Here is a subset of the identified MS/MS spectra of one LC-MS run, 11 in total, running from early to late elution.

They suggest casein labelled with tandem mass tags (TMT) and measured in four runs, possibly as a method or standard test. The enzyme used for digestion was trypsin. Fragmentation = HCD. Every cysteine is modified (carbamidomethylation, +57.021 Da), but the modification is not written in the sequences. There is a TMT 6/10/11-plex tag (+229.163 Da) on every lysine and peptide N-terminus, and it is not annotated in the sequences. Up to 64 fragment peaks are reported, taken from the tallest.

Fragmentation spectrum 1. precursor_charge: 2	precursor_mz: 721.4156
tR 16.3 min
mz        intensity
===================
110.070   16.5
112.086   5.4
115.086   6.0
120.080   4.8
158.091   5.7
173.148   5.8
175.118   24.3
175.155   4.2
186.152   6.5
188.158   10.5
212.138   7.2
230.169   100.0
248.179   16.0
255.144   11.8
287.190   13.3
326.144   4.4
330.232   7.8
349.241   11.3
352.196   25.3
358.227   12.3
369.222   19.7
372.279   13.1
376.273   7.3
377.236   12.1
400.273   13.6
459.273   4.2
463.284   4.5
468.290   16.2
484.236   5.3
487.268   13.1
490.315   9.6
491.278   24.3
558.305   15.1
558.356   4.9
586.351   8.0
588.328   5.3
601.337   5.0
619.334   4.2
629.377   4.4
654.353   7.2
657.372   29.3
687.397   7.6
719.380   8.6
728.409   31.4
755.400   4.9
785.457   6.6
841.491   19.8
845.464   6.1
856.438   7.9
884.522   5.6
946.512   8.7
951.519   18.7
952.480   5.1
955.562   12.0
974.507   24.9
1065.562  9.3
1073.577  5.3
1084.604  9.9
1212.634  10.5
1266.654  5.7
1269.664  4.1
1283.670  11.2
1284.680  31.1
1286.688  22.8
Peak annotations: 112.09 [immonium R-NH3], 158.09 [y_1-NH3], 175.12 [y_1], 230.17 [tag ion], 330.23 [a_1], 358.23 [b_1], 459.27 [a_2], 487.27 [b_2], 558.31 [b_3], 601.34 [y_5], 629.38 [a_4], 657.37 [b_4], 728.41 [b_5], 785.46 [y_7], 841.49 [b_6], 884.52 [y_8], 955.56 [y_9], 1084.60 [y_10]
Possible sequences:
#1 QEAVALLQGQR (prob. 99%)
Monoisotopic mass: 1440.8252 Da
Matched intensity: 39%
Bond coverage: 7 of 10

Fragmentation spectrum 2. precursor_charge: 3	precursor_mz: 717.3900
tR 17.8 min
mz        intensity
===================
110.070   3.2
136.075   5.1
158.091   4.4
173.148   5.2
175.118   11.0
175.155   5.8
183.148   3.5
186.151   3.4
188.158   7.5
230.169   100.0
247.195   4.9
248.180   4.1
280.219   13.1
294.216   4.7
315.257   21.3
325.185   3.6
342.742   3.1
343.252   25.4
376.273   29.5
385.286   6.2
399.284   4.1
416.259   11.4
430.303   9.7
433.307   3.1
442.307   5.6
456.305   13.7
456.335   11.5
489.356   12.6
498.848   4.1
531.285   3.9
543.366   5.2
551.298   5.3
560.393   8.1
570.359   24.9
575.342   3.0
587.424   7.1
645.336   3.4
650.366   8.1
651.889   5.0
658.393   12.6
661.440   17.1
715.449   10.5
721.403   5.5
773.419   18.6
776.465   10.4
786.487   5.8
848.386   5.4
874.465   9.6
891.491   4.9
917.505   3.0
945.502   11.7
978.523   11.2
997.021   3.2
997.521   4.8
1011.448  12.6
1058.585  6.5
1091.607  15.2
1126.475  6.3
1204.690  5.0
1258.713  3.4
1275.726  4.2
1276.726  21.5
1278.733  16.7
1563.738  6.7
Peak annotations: 136.08 [immonium Y], 158.09 [y_1-NH3], 175.12 [y_1], 230.17 [tag ion], 294.22 [b_1 2+], 325.19 [int. PLN], 342.74 [b_2 2+], 399.28 [b_3 2+], 416.26 [y_3], 456.31 [b_4 2+], 531.29 [y_4], 570.36 [b_6 2+], 587.42 [b_1], 651.89 [b_7 2+], 848.39 [y_7], 1011.45 [y_8], 1126.48 [y_9], 1563.74 [y_13]
Possible sequences:
#1 KPLNIDYMGEDQLR (prob. 99%)
Monoisotopic mass: 2149.1607 Da
Matched intensity: 36%
Bond coverage: 10 of 13

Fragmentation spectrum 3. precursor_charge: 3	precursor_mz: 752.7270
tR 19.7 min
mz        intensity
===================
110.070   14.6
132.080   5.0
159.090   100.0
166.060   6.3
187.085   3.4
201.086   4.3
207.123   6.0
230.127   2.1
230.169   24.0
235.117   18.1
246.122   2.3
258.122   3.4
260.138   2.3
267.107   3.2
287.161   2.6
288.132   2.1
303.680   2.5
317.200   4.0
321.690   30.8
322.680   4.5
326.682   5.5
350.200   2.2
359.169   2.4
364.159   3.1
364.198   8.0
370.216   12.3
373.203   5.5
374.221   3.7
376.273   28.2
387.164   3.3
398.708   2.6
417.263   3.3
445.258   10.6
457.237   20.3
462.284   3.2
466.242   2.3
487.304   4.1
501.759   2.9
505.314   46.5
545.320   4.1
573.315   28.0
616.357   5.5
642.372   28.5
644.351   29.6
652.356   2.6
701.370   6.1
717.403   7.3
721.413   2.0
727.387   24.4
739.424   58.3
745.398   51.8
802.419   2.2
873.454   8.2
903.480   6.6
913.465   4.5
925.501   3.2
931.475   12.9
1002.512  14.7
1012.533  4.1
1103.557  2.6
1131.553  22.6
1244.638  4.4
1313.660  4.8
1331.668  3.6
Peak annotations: 110.07 [immonium H], 159.09 [immonium W], 201.09 [int. AE], 207.12 [int. PH-CO], 230.13 [int. WA-CO], 230.17 [tag ion], 235.12 [int. PH], 258.12 [int. WA], 260.14 [int. TW-CO], 267.11 [int. HE], 288.13 [int. TW], 317.20 [b_1], 321.69 [y_3 2+], 359.17 [int. ATW], 364.16 [int. PHE], 370.22 [y_4 2+], 374.22 [b_2], 376.27 [y_1], 387.16 [int. WAE], 417.26 [a_3], 445.26 [b_3], 487.30 [y_2-H2O], 505.31 [y_2], 545.32 [a_4], 573.32 [b_4], 616.36 [a_5], 642.37 [y_3], 644.35 [b_5], 717.40 [a_6], 721.41 [y_4-H2O], 727.39 [b_6-H2O], 739.42 [y_4], 745.40 [b_6], 903.48 [a_7], 913.47 [b_7-H2O], 925.50 [y_5], 931.48 [b_7], 1002.51 [b_8], 1012.53 [y_6], 1103.56 [a_9], 1131.55 [b_9], 1244.64 [b_10], 1313.66 [b_11-H2O], 1331.67 [b_11]
Possible sequences:
#1 SGAQATWAELSWPHEK (prob. 99%)
Monoisotopic mass: 2255.1741 Da
Matched intensity: 87%
Bond coverage: 15 of 15

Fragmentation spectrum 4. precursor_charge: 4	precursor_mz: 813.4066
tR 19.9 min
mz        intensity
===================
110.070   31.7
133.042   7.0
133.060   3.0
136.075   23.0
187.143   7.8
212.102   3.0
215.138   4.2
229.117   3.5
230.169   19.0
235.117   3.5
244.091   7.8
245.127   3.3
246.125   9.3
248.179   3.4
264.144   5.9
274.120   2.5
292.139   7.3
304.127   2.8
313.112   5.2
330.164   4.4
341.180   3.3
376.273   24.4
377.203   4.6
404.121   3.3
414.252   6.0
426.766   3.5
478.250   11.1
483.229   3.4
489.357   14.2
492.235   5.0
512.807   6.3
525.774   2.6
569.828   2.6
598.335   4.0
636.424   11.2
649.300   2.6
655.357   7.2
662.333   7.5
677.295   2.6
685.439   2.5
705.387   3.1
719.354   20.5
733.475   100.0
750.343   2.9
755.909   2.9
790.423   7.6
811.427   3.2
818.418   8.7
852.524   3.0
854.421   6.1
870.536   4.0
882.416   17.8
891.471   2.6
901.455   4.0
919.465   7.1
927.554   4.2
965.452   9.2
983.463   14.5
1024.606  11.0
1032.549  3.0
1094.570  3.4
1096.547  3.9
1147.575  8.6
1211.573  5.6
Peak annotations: 110.07 [immonium H], 133.04 [immonium C(cam)], 136.08 [immonium Y], 187.14 [int. TL-CO], 212.10 [int. NP], 215.14 [int. TL], 229.12 [int. LD], 230.17 [tag ion], 235.12 [int. HP], 244.09 [int. DQ], 245.13 [int. PF], 246.13 [int. CI-CO], 274.12 [int. CI], 292.14 [int. PGH], 330.16 [int. TLD], 376.27 [y_1], 377.20 [b_1], 404.12 [int. DQC], 414.25 [b_2-CH4SO], 478.25 [b_2], 489.36 [y_2], 512.81 [y_7 2+], 569.83 [y_8 2+], 598.34 [b_4-CH4SO], 636.42 [y_3], 655.36 [b_5-CH4SO], 662.33 [b_4], 705.39 [y_11 2+], 719.35 [b_5], 733.48 [y_4], 755.91 [y_12 2+], 811.43 [y_13-NH3 2+], 818.42 [b_6-CH4SO], 854.42 [a_6], 870.54 [y_5], 882.42 [b_6], 919.47 [b_7-CH4SO], 927.55 [y_6], 965.45 [b_7-H2O], 983.46 [b_7], 1024.61 [y_7], 1032.55 [b_8-CH4SO], 1096.55 [b_8], 1147.58 [b_9-CH4SO], 1211.57 [b_9]
Possible sequences:
#1 M(ox)TPSGYTLDQCIQTGVDNPGHPFIK (prob. 99%)
Monoisotopic mass: 3249.6204 Da
Matched intensity: 87%
Bond coverage: 18 of 24

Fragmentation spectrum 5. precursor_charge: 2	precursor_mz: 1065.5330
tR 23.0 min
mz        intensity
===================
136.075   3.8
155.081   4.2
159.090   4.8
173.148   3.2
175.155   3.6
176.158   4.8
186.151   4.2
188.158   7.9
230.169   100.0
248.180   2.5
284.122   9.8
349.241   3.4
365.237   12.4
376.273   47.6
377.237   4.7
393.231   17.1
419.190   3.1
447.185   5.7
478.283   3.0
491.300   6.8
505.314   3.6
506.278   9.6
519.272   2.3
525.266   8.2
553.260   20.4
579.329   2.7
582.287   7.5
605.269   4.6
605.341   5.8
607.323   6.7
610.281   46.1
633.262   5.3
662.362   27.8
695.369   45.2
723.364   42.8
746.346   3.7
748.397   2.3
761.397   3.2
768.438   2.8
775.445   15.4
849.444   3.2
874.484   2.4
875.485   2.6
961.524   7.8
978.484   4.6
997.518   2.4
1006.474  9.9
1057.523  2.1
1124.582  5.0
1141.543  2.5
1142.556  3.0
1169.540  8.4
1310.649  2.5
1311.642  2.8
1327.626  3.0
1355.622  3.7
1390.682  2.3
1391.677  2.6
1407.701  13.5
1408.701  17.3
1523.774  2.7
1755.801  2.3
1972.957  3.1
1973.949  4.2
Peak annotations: 136.08 [immonium Y], 155.08 [int. PG], 159.09 [immonium W], 230.17 [tag ion], 284.12 [int. PGE], 365.24 [a_1], 376.27 [y_1], 393.23 [b_1], 447.19 [int. PGEY], 491.30 [y_2], 525.27 [a_2], 553.26 [b_2], 582.29 [a_3], 605.34 [y_3], 610.28 [b_3], 633.26 [int. PGEYW], 662.36 [y_4], 695.37 [a_4], 723.36 [b_4], 746.35 [int. PGEYWL], 775.45 [y_5], 961.52 [y_6], 978.48 [a_7], 1006.47 [b_7], 1124.58 [y_7], 1141.54 [a_8], 1142.56 [a_8 iso1], 1169.54 [b_8], 1310.65 [y_9], 1311.64 [y_9 iso1], 1327.63 [a_9], 1355.62 [b_9], 1390.68 [y_10-NH3], 1391.68 [y_10-NH3 iso1], 1407.70 [y_10], 1408.70 [y_10 iso1]
Possible sequences:
#1 YCGLPGEYWLGNDK (prob. 99%)
Monoisotopic mass: 2129.0658 Da
Matched intensity: 84%
Bond coverage: 12 of 13
Probably mixed in: FETPGIMQFTNEEK [z=2] - 505.31 [y_2], 506.28 [b_2], 607.32 [b_3], 748.40 [y_4], 761.40 [b_5], 849.44 [y_5], 874.48 [b_6]

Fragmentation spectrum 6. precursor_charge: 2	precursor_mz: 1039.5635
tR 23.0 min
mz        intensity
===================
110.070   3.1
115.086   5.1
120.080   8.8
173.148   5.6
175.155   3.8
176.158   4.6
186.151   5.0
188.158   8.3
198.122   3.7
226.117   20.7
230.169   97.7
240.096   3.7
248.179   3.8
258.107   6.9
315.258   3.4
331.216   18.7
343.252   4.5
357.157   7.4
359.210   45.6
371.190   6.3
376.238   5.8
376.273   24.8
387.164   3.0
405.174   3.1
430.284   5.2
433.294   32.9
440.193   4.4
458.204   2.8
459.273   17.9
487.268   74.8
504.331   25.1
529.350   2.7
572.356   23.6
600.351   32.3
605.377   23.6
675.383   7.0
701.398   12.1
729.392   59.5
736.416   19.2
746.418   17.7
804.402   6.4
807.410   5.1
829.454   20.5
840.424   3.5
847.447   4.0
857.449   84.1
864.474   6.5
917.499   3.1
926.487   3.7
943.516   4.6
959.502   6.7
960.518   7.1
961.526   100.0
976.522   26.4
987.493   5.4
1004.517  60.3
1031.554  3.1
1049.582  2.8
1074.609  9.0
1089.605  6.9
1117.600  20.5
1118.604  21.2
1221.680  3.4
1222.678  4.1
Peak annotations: 120.08 [immonium F], 198.12 [int. PQ-CO], 226.12 [int. PQ], 230.17 [tag ion], 240.10 [int. EQ-H2O], 258.11 [int. EQ], 331.22 [a_1], 357.16 [int. PQM], 359.21 [b_1], 371.19 [int. QIE], 376.27 [y_1], 387.16 [int. EQF-H2O], 405.17 [int. EQF], 433.29 [y_2], 458.20 [int. PQMT], 459.27 [a_2], 487.27 [b_2], 504.33 [y_3], 572.36 [a_3], 600.35 [b_3], 605.38 [y_4], 701.40 [a_4], 729.39 [b_4], 736.42 [y_5], 829.45 [a_5], 840.42 [b_5-NH3], 847.45 [y_6-NH3], 857.45 [b_5], 864.47 [y_6], 943.52 [y_7-H2O], 961.53 [y_7], 976.52 [a_6], 987.49 [b_6-NH3], 1004.52 [b_6], 1074.61 [y_8], 1089.61 [a_7], 1117.60 [b_7], 1118.60 [b_7 iso1], 1221.68 [y_9], 1222.68 [y_9 iso1]
Possible sequences:
#1 EQIEQFIPQMTAGK (prob. 99%)
Monoisotopic mass: 2077.1284 Da
Matched intensity: 88%
Bond coverage: 13 of 13

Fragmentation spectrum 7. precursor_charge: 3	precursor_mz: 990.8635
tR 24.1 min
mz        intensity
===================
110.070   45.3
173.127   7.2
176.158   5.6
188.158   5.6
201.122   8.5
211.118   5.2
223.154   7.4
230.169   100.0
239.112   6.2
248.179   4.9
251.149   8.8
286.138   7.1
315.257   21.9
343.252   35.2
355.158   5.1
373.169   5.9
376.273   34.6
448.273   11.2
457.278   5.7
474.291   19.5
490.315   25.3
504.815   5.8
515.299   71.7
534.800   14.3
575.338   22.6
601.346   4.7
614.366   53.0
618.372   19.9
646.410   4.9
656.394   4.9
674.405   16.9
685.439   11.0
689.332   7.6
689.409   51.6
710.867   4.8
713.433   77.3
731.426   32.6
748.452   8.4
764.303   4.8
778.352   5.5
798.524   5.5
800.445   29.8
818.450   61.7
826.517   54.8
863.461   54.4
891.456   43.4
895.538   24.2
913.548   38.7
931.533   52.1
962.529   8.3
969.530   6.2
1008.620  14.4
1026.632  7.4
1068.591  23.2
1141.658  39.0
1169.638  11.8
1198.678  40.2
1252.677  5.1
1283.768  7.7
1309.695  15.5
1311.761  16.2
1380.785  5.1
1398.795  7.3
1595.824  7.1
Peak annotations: 110.07 [immonium H], 173.13 [int. LS-CO], 201.12 [int. LS], 211.12 [int. TH-CO], 223.15 [int. HL-CO], 230.17 [tag ion], 239.11 [int. TH], 251.15 [int. HL], 286.14 [int. IDG], 315.26 [a_1], 343.25 [b_1], 373.17 [int. SIDG], 376.27 [y_1], 490.32 [y_2], 515.30 [b_3], 534.80 [y_7 2+], 601.35 [y_3-NH3], 614.37 [b_4], 618.37 [y_3], 685.44 [a_5], 689.41 [y_4], 713.43 [b_5], 798.52 [a_6], 800.45 [y_5-H2O], 818.45 [y_5], 826.52 [b_6], 895.54 [b_7-H2O], 913.55 [b_7], 931.53 [y_6], 969.53 [precursor-CH4SO 3+], 1008.62 [b_8-H2O], 1026.63 [b_8], 1068.59 [y_7], 1141.66 [b_9], 1169.64 [y_8], 1198.68 [b_10], 1252.68 [y_9-CH4SO], 1283.77 [a_11], 1309.70 [y_10-CH4SO], 1311.76 [b_11], 1380.79 [b_12-H2O], 1398.80 [b_12], 1595.82 [y_13-CH4SO]
Possible sequences:
#1 IGDVVLSIDGISAQGM(ox)THLEAQNK (prob. 99%)
Monoisotopic mass: 2969.5898 Da
Matched intensity: 79%
Bond coverage: 19 of 23

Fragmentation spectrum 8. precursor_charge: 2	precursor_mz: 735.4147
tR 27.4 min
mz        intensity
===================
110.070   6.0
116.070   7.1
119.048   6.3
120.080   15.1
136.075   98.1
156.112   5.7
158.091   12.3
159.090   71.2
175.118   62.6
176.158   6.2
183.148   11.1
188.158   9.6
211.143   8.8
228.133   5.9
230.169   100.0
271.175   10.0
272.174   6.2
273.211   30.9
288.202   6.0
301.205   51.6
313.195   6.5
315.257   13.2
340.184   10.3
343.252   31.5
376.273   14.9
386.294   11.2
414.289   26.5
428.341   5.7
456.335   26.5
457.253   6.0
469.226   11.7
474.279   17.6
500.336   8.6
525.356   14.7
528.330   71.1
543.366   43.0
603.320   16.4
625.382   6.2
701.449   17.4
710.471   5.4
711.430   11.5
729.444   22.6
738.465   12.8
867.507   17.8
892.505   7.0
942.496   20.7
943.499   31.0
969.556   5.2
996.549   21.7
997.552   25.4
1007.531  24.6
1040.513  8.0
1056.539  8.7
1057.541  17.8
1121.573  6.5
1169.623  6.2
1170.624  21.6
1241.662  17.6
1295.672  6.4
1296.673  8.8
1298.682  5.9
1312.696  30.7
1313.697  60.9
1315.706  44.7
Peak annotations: 158.09 [y_1-NH3], 159.09 [immonium W], 175.12 [y_1], 230.17 [tag ion], 271.18 [y_2-NH3], 273.21 [a_1], 288.20 [y_2], 301.21 [b_1], 340.18 [int. PLE], 386.29 [a_2], 414.29 [b_2], 457.25 [y_3-NH3], 469.23 [int. PLEE], 474.28 [y_3], 500.34 [a_3], 528.33 [b_3], 603.32 [y_4], 625.38 [b_4], 710.47 [a_5], 738.47 [b_5], 867.51 [b_6], 942.50 [y_7], 996.55 [b_7], 997.55 [b_7 iso1], 1056.54 [y_8], 1169.62 [y_9]
Possible sequences:
#1 ALNPLEEWLR (prob. 99%)
Monoisotopic mass: 1468.8241 Da
Matched intensity: 48%
Bond coverage: 9 of 9

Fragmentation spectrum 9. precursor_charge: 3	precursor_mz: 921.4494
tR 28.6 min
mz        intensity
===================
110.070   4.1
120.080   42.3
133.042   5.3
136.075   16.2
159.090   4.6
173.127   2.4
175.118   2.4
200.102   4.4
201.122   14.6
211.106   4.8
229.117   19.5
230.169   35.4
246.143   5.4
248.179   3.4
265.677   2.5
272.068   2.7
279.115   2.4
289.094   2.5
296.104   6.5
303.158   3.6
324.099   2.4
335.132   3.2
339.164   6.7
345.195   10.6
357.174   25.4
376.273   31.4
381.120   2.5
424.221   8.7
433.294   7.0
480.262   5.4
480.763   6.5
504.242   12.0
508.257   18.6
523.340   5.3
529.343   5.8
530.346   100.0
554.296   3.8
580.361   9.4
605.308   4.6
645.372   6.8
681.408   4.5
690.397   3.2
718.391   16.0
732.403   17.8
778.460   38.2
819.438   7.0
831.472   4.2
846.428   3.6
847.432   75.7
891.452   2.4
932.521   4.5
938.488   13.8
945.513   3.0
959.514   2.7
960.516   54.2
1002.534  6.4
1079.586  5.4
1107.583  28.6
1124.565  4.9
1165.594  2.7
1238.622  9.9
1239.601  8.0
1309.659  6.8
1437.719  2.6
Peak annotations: 120.08 [immonium F], 133.04 [immonium C(cam)], 136.08 [immonium Y], 200.10 [int. AQ], 230.17 [tag ion], 265.68 [y_3 2+], 279.12 [int. FM], 289.09 [int. QC], 296.10 [int. CY-CO], 324.10 [int. CY], 335.13 [int. YGN], 345.20 [b_1], 376.27 [y_1], 381.12 [int. CYG], 433.29 [y_2], 480.26 [a_2], 508.26 [b_2], 530.35 [y_3], 605.31 [b_3], 645.37 [y_4], 690.40 [a_4], 718.39 [b_4], 732.40 [y_5], 819.44 [a_5], 831.47 [y_6], 847.43 [b_5], 932.52 [a_6], 945.51 [y_7], 960.52 [b_6], 1002.53 [y_8], 1079.59 [a_7], 1107.58 [b_7], 1165.59 [y_9], 1238.62 [b_8], 1309.66 [b_9], 1437.72 [b_10]
Possible sequences:
#1 DYPLELFMAQCYGNVSDPGK (prob. 99%)
Monoisotopic mass: 2761.3497 Da
Matched intensity: 71%
Bond coverage: 19 of 19

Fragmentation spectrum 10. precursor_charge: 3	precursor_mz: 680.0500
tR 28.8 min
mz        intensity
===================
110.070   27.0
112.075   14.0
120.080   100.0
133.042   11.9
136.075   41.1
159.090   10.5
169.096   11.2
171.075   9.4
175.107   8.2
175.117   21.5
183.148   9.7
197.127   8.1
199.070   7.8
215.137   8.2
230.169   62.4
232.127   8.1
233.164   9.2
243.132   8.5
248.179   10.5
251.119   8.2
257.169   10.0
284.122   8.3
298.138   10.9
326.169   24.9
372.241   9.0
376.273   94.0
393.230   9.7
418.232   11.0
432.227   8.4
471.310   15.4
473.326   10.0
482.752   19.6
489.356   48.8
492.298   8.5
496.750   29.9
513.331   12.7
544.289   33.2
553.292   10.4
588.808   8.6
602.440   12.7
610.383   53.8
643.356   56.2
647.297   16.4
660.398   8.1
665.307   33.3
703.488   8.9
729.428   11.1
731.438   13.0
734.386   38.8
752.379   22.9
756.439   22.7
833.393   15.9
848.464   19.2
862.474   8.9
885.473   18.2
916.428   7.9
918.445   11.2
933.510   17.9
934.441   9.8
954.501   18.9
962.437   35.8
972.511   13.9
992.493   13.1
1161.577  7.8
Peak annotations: 120.08 [immonium F], 230.17 [tag ion], 376.27 [y_1], 489.36 [y_2], 544.29 [b_3], 602.44 [y_3], 643.36 [b_4], 703.49 [y_4], 756.44 [b_5], 885.47 [b_6], 954.50 [b_7-H2O], 972.51 [b_7]
Possible sequences:
#1 DAQVLESFSETLLK (prob. 99%)
Monoisotopic mass: 2037.1400 Da
Matched intensity: 38%
Bond coverage: 9 of 13

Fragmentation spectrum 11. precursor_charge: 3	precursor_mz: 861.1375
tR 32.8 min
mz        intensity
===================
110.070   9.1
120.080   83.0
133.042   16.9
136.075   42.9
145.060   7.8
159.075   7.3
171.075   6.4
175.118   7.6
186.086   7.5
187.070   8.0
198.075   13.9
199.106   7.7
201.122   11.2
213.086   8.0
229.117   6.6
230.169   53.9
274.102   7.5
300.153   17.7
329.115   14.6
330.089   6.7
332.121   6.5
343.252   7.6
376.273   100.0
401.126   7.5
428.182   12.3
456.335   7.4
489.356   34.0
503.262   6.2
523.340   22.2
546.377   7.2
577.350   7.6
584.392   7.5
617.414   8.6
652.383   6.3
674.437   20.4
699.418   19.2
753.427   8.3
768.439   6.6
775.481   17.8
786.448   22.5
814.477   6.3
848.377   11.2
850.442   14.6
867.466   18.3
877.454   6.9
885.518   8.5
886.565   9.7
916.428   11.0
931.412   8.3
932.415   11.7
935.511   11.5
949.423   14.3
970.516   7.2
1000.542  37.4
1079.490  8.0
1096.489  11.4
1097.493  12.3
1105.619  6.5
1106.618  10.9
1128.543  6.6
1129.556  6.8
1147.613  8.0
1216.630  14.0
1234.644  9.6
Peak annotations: 120.08 [immonium F], 136.08 [immonium Y], 230.17 [tag ion], 274.10 [int. SAD], 300.15 [int. ELG], 376.27 [y_1], 489.36 [y_2], 546.38 [y_3], 577.35 [b_3], 850.44 [b_6]
Possible sequences:
#1 FSISADYNLEDVLPELGIK (prob. 90%)
Monoisotopic mass: 2580.4093 Da
Matched intensity: 39%
Bond coverage: 5 of 18